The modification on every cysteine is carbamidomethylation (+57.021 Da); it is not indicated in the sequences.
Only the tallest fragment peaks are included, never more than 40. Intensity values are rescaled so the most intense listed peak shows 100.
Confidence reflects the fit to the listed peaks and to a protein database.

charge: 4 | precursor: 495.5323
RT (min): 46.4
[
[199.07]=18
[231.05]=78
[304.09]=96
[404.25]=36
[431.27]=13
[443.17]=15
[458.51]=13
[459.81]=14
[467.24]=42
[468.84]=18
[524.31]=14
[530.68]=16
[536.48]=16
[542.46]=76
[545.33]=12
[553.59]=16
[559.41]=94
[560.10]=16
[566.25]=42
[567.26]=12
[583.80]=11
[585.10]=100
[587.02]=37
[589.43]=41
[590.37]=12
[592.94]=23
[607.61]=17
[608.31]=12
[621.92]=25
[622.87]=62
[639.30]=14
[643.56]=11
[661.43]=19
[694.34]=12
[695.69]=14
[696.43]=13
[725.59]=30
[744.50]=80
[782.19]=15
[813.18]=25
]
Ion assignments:
| m/z | ion |
|---|---|
| 585.10 | y14(3+) |
| 304.09 | y2 |
| 559.41 | b14(3+) |
| 744.50 | y12(2+) |
| 542.46 | y13(3+) |
| 622.87 | y15(3+) |
| 566.25 | y4 |
| 589.43 | b5 or y9(2+) |
| 587.02 | b10(2+) |
| 404.25 | y6(2+) |
| 813.18 | y13(2+) |
| 468.84 | y7(2+) |
| 199.07 | a2 |
| 639.30 | y10(2+) |
| 458.51 | b8(2+) |
| 694.34 | y5 |
| 567.26 | y4 13C |
| 643.56 | b11(2+) |
Potential peptides: {"LLKHPNVIQELKFDER": "99%"}
Precursor error: +0.0 ppm
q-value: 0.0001
Neutral mass: 1978.100 Da

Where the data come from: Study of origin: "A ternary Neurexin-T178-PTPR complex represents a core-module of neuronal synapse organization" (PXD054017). Organisms in this study: Mus musculus and Rattus norvegicus. The sample: material: brain membrane fraction; genotype: NRX3 knockout; treatment: affinity purification with anti-NRX3; method: Orbitrap Elite, CID top10. Enzyme used for proteolysis: trypsin. Fragmentation type: CID. Low-resolution MS/MS; allow 0.5 m/z on fragment masses.